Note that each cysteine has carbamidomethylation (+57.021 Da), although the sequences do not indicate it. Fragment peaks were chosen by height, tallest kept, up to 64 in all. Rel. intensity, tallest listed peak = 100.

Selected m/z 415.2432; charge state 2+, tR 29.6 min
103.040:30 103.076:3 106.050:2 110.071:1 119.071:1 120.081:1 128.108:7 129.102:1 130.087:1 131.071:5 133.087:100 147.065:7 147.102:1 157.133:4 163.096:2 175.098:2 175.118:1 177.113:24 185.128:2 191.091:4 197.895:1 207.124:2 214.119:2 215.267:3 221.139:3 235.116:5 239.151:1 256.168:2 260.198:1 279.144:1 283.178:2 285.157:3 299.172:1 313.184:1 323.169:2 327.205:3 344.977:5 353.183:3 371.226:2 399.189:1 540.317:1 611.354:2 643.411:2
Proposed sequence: LAAAVNAIS, 90%
Molecular formula: C36H64N10O12 | Calculated monoisotopic mass: 828.4705 Da | Mass error: +1.6 ppm | Matched intensity: 6% | Cleavages seen: 6 of 8 | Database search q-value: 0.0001 | Organism: Mycobacterium tuberculosis | Measured neutral mass: 828.472 Da | Order taken from the database: L1-A2, V5-N6
Peaks accounted for:
ion	m/z
a2	157.133
b4	327.205
b7	611.354
y1	106.050
b2	185.128
b3	256.168
b6	540.317

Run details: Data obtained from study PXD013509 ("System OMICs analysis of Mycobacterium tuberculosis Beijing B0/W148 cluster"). Sampled organism(s): Mycobacterium tuberculosis. Recorded for this sample: material: cells; medium: Middlebrook 7H9 with OADC; extract: whole-cell lysate, in-gel trypsin digest. Protease used: trypsin. Measured on Q Exactive.